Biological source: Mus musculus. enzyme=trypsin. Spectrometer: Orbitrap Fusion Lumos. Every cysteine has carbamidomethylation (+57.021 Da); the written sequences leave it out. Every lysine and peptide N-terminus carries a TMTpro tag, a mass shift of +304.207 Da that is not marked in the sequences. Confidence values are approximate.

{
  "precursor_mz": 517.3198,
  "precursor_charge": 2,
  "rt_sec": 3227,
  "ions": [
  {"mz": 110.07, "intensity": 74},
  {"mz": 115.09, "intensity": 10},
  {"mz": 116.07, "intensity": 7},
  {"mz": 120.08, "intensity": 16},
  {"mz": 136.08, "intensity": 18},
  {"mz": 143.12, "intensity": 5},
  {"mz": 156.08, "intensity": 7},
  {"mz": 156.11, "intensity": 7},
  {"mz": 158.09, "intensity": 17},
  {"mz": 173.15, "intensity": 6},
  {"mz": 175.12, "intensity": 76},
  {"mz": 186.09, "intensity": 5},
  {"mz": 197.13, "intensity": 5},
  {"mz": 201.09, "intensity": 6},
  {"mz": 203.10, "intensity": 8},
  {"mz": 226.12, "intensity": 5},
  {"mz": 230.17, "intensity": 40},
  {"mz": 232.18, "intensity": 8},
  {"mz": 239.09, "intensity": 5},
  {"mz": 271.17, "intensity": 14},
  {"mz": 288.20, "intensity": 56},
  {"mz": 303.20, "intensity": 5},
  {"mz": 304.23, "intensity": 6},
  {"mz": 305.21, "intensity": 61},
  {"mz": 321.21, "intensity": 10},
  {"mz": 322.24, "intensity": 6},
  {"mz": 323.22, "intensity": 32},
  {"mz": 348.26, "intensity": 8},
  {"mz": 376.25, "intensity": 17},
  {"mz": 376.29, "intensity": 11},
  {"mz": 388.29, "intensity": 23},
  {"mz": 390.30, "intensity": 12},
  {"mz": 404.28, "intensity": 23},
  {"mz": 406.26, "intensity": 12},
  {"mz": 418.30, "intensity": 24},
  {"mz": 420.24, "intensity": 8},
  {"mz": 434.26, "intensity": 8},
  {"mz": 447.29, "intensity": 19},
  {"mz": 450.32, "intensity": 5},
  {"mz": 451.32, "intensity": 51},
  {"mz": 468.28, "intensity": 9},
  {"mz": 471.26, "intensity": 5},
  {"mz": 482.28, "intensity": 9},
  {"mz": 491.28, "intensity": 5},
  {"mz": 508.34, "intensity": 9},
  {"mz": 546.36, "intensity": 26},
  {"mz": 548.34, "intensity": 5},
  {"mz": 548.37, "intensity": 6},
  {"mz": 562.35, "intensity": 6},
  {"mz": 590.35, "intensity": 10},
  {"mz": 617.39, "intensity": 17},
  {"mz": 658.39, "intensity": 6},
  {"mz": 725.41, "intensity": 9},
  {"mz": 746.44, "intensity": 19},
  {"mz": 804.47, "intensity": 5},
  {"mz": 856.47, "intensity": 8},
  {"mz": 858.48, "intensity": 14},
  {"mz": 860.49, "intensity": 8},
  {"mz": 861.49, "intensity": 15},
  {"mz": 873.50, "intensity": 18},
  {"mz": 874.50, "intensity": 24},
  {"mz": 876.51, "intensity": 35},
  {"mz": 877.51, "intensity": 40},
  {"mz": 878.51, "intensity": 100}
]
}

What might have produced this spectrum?
* AAVAELR, probability 98%

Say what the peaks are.
158.09 [y1-NH3] | 175.12 [y1] | 271.17 [y2-NH3] | 288.20 [y2] | 305.21 [intact tag] | 348.26 [a1] | 376.25 [b1] | 447.29 [b2] | 471.26 [y4-NH3] | 546.36 [b3] | 617.39 [b4] | 658.39 [y6] | 746.44 [b5]

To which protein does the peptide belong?
Threonylcarbamoyl-AMP synthase (Yrdc, Q3U5F4), residues 73 to 79.